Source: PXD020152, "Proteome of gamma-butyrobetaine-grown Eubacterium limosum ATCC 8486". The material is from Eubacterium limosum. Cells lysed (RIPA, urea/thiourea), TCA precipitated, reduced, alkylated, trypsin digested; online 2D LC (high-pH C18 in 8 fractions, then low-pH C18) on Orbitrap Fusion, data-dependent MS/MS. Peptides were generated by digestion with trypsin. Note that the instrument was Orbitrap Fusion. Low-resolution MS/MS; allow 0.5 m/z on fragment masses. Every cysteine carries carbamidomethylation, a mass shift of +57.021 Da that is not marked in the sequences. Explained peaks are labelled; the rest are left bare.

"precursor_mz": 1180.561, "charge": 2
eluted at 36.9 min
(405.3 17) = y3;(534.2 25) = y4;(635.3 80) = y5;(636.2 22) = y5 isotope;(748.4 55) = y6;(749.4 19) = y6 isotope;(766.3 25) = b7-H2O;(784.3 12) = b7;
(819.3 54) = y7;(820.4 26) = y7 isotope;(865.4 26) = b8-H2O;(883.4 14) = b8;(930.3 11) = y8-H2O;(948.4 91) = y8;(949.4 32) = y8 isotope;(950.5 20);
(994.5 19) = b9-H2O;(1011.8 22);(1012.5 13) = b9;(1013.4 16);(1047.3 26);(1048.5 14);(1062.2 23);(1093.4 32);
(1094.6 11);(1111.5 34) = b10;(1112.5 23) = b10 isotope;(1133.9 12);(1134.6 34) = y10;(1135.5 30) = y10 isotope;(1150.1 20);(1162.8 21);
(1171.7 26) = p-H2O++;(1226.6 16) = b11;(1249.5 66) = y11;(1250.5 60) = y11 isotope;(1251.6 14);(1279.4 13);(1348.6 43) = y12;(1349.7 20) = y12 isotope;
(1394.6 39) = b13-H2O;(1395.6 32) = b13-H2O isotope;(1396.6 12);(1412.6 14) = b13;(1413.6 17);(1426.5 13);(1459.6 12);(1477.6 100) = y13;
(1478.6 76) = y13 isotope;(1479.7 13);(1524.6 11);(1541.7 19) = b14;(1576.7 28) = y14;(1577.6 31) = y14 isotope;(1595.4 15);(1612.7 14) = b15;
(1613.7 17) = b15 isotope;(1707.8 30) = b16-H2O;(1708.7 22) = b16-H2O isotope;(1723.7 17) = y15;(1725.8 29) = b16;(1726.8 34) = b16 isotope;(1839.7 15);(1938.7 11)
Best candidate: SYVTADFVEVDSVEALTETER
Estimated probability: 99%
Elemental formula: C102H158N24O40
Calculated mass: 2359.1067 Da
Matched intensity: 79%
Protein: Deoxyuridine 5'-triphosphate nucleotidohydrolase (dut, A0AAC9QX30)
Protein positions: 119-139
Measured neutral mass: 2359.107 Da